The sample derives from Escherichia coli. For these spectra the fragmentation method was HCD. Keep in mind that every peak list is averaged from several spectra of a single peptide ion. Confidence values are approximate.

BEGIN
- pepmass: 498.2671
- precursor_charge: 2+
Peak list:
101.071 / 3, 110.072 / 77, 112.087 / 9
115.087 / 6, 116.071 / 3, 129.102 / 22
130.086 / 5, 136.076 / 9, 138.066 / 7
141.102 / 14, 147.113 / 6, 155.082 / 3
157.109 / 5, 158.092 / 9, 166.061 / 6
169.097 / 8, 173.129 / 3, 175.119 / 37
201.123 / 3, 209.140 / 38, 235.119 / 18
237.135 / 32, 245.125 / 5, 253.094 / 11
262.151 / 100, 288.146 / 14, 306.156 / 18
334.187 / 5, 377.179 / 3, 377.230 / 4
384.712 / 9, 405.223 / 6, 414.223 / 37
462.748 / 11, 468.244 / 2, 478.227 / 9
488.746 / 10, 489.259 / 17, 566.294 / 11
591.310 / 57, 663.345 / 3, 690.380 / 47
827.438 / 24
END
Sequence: APHVLTDSR
Probability correct: 0.99
Modifications: none
Elemental formula: C42H70N14O14
Source protein: Probable acetyl-CoA acetyltransferase (yqeF, Q46939)
Protein positions: 121-129
Organism: Escherichia coli
Marked peaks: {"y1": 175.12, "y2": 262.15, "y3": 377.18, "y4": 478.23, "y5": 591.31, "y6": 690.38, "y7": 827.44, "y7 2+": 414.22, "y8 2+": 462.75, "b2": 169.10, "b3": 306.16, "b4": 405.22, "y1-H2O": 157.11, "y1-NH3": 158.09, "y2-NH3": 245.13, "b3-H2O": 288.15, "a2": 141.10, "a4": 377.23, "precursor-H2O 2+": 489.26, "int. HV-CO": 209.14, "int. PH": 235.12, "int. HV": 237.14, "int. PHV": 334.19, "int. PHVLTD": 663.35, "immonium H": 110.07, "immonium R-NH3": 112.09}